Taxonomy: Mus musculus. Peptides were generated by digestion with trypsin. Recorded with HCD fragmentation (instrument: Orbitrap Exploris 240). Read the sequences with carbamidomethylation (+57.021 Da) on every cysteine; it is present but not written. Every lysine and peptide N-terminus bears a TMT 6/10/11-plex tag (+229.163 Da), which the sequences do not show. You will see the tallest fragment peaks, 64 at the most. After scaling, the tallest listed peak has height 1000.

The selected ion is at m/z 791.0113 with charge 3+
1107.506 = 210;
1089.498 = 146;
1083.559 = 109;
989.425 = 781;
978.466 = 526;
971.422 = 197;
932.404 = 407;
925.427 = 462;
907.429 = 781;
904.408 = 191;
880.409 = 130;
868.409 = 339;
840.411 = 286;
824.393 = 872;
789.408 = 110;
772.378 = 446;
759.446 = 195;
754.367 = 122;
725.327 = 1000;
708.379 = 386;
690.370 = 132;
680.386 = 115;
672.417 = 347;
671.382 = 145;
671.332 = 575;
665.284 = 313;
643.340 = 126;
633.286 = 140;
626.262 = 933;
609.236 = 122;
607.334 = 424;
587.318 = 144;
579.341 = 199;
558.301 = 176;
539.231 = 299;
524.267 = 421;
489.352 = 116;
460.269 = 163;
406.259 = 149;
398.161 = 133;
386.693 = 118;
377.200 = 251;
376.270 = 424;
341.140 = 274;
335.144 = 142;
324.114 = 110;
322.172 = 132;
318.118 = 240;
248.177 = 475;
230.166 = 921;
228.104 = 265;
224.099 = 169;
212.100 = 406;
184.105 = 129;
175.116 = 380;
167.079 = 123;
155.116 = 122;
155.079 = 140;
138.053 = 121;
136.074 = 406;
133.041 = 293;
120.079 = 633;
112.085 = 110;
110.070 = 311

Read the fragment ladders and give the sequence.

The precursor is at m/z 791.0113, its charge is 3+, and its neutral mass is 2370.012 Da.

Stepping through the y ions from the C-terminus, beginning from water plus a proton (19.018):
y1 175.116: +156.098 = R
y2 335.144: +160.028 = C(+57.02)
y4 539.231: +204.087 = a gap (could be F + G, in either order)
y5 626.262: +87.031 = S
y6 725.327: +99.065 = V
y7 824.393: +99.066 = V
Delta mass, final y ion to intact peptide (MH+): 1546.63 = an open gap

b series, N-terminal end first, starting from the mass of a proton (1.007):
b1 377.200: +376.193 = M(+15.99) with the terminal +229.16
b2 524.267: +147.067 = F
b3 671.332: +147.065 = F
b4 772.378: +101.046 = T
b5 932.404: +160.026 = C(+57.02)
b6 989.425: +57.021 = G

b 989.425 plus y 824.393 differs from the neutral mass plus two protons by 558.21 = an open gap

From these steps alone: M(ox)FFTCG[558.21]VVS[204.087]CR.

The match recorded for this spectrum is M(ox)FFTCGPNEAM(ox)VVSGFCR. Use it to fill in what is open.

558.21: PNEAM(ox), 558.211 by calculation
204.087: GF, 204.090 by calculation
Peptide mass: 2370.047 Da (calculated).

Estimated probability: 99%
What each peak is:
y6: 725.327
y5: 626.262
whole tag: 230.166
y7: 824.393
y8-CH4SO: 907.429
b6: 989.425
imm(F): 120.079
b3: 671.332
y9-CH4SO: 978.466
b6-CH4SO: 925.427
b4: 772.378
b3-CH4SO: 607.334
b2: 524.267
b5: 932.404
internal PN: 212.100
b4-CH4SO: 708.379
y1: 175.116
b5-CH4SO: 868.409
y4: 539.231
imm(C(cam)): 133.041
internal PNE: 341.140
b1: 377.200
y2-NH3: 318.118
y10-CH4SO: 1107.506
b6-H2O: 971.422
a5: 904.408
b2-CH4SO: 460.269
y2: 335.144
internal GP: 155.079
internal GPNE: 398.161
internal PN-CO: 184.105
a3: 643.340
b4-H2O: 754.367
y5-NH3: 609.236
imm(R-NH3): 112.085